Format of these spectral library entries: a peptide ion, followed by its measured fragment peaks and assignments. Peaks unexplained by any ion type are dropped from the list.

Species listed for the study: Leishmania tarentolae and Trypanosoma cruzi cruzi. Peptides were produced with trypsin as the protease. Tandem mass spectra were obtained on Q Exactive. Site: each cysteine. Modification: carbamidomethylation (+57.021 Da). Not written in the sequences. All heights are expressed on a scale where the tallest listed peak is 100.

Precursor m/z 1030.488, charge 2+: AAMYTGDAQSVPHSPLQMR
143.082 (I=1) b2
175.119 (I=6) y1
200.103 (I=2) internal-AQ
235.120 (I=1) internal-PH
265.118 (I=3) internal-YT
267.116 (I=2) internal-MY-CO
274.123 (I=11) b3
295.111 (I=2) internal-MY
306.160 (I=3) y2
345.139 (I=2) internal-TGDA
378.148 (I=1) internal-MYT-H2O
396.158 (I=2) internal-MYT
434.218 (I=3) y3
520.223 (I=2) b5-H2O
538.233 (I=3) b5
627.331 (I=1) y5-NH3
644.355 (I=22) y5
675.849 (I=2) y12^2
692.269 (I=2) b7-H2O
710.279 (I=4) b7
731.387 (I=13) y6
761.875 (I=1) y14^2
763.307 (I=3) b8-H2O
781.318 (I=4) b8
812.395 (I=2) y15^2
868.448 (I=4) y7
891.367 (I=1) b9-H2O
893.935 (I=2) y16^2
909.376 (I=3) b9
947.487 (I=3) y8-H2O
948.475 (I=4) y8-NH3
965.498 (I=100) y8
978.393 (I=3) b10-H2O
996.406 (I=2) b10
1021.487 (I=2) prec-H2O^2
1021.981 (I=2) prec-NH3^2
1064.567 (I=8) y9
1077.466 (I=3) b11-H2O
1095.471 (I=2) b11
1151.600 (I=15) y10
1262.637 (I=2) y11-NH3
1279.659 (I=8) y11
1329.595 (I=2) b13
1350.696 (I=8) y12
1416.623 (I=3) b14
1465.732 (I=3) y13
1522.743 (I=10) y14
1623.793 (I=9) y15
1786.854 (I=2) y16
Certainty: 99%

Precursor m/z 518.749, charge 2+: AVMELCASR
72.081 (I=43) imm V
84.045 (I=1) imm E-H2O
86.097 (I=18) imm L/I
102.055 (I=1) imm E
104.053 (I=46) imm M
112.087 (I=2) imm R-NH3
143.118 (I=100) a2
157.109 (I=1) y1-H2O
158.093 (I=2) y1-NH3
171.113 (I=42) b2
175.119 (I=7) y1
203.121 (I=5) internal-VM-CO
231.118 (I=1) internal-VM
233.095 (I=16) internal-ME-CO
247.112 (I=1) y4^2
261.090 (I=24) internal-ME
262.151 (I=5) y2
302.154 (I=4) b3
333.189 (I=10) y3
374.175 (I=3) internal-MEL
431.194 (I=2) b4
476.189 (I=2) y4-NH3
493.219 (I=23) y4
606.303 (I=35) y5
717.334 (I=4) y6-H2O
735.345 (I=33) y6
866.385 (I=48) y7
Certainty: 99%